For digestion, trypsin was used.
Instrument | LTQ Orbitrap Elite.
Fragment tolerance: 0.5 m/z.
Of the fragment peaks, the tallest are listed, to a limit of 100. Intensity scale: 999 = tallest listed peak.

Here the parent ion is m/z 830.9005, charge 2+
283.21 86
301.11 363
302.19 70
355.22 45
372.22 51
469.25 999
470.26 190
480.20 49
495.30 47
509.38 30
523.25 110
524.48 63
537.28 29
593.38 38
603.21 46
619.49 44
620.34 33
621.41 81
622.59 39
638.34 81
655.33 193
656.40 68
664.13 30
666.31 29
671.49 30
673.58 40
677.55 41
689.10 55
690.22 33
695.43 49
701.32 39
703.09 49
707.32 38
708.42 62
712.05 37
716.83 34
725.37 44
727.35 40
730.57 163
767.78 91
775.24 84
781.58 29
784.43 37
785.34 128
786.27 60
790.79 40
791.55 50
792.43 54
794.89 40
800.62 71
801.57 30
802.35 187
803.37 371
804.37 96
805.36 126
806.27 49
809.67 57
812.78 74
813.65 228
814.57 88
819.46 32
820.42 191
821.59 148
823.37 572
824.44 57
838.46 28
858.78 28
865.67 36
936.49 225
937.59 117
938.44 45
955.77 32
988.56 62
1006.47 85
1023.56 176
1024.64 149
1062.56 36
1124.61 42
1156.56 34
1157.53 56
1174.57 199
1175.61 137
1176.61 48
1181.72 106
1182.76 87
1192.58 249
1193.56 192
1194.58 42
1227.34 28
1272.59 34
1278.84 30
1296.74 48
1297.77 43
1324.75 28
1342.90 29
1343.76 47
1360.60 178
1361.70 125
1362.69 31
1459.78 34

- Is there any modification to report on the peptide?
  None to report.

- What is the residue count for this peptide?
  Number of residues: 16.

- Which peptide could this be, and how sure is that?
  1. SNYDGTSLPAWPAPGK 99%

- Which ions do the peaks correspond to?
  [(283.21, "y3-H2O"), (301.11, "y3"), (355.22, "y4-NH3"), (372.22, "y4"), (469.25, "y5"), (470.26, "y5 isotope"), (480.20, "b4"), (537.28, "b5"), (638.34, "y6-NH3 or b6"), (655.33, "y6"), (656.40, "y6 isotope"), (707.32, "b7-H2O"), (725.37, "b7"), (730.57, "y14++"), (805.36, "y8-H2O"), (806.27, "y8-H2O isotope"), (823.37, "y8"), (824.44, "y8 isotope"), (838.46, "b8"), (936.49, "y9"), (937.59, "y9 isotope"), (1006.47, "b10"), (1023.56, "y10"), (1124.61, "y11"), (1174.57, "b11-H2O"), (1175.61, "b11-H2O isotope"), (1181.72, "y12"), (1182.76, "y12 isotope"), (1192.58, "b11"), (1193.56, "b11 isotope"), (1272.59, "b12-NH3"), (1296.74, "y13"), (1297.77, "y13 isotope"), (1360.60, "b13"), (1361.70, "b13 isotope"), (1459.78, "y14")]